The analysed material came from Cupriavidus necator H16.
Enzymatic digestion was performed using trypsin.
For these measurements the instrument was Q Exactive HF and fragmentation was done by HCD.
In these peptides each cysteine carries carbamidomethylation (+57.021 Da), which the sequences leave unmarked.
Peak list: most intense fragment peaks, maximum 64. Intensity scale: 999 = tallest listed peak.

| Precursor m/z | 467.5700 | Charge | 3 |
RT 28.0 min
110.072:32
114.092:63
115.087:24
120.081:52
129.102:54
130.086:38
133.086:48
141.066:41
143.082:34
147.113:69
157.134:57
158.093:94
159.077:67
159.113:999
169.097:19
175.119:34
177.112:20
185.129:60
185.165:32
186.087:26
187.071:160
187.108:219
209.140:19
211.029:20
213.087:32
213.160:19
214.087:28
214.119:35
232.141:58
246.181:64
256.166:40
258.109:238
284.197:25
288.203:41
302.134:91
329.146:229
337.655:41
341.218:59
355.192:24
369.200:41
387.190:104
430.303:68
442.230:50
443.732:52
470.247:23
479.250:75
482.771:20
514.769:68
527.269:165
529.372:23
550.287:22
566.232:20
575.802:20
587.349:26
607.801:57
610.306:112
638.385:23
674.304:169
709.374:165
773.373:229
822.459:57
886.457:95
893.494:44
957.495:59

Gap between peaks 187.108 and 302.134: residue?
The match is aspartate (D): gap 115.026, residue mass 115.027.

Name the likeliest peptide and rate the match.
SVDAAAIVM[Oxidation]GTHGR
Probability: 0.99

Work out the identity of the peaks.
175.119 -> y1+ +R, 232.141 -> y2+ +G, 369.200 -> y3+ +H, 470.247 -> y4+ +T, 527.269 -> y5+ +G, 674.304 -> y6+ +M[Oxidation], 337.655 -> y6++, 773.373 -> y7+ +V, 387.190 -> y7++, 886.457 -> y8+ +I, 443.732 -> y8++, 957.495 -> y9+ +A, 479.250 -> y9++, 514.769 -> y10++ +A, 550.287 -> y11++ +A, 607.801 -> y12++ +D, 187.108 -> b2+ +SV, 302.134 -> b3+ +D, 158.093 -> y1-NH3+, 610.306 -> y6-CH4SO+, 329.146 -> y6-NH3++, 709.374 -> y7-CH4SO+, 355.192 -> y7-CH4SO++, 822.459 -> y8-CH4SO+, 893.494 -> y9-CH4SO+, 482.771 -> y10-CH4SO++, 575.802 -> y12-CH4SO++, 169.097 -> b2-H2O+, 159.113 -> a2+, 115.087 -> internal AA-CO, 141.066 -> internal GT-H2O, 143.082 -> internal AA, 157.134 -> internal AI-CO, 159.077 -> internal GT, 185.129 -> internal AI, 185.165 -> internal IV-CO, 187.071 -> internal DA, 213.160 -> internal IV, 214.119 -> internal AAA, 256.166 -> internal AAI, 258.109 -> internal DAA, 284.197 -> internal AIV, 110.072 -> H immonium

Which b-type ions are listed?
b2 and b3.

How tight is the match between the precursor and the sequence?
Theoretical m/z = 467.5699, thus error = +0.3 ppm.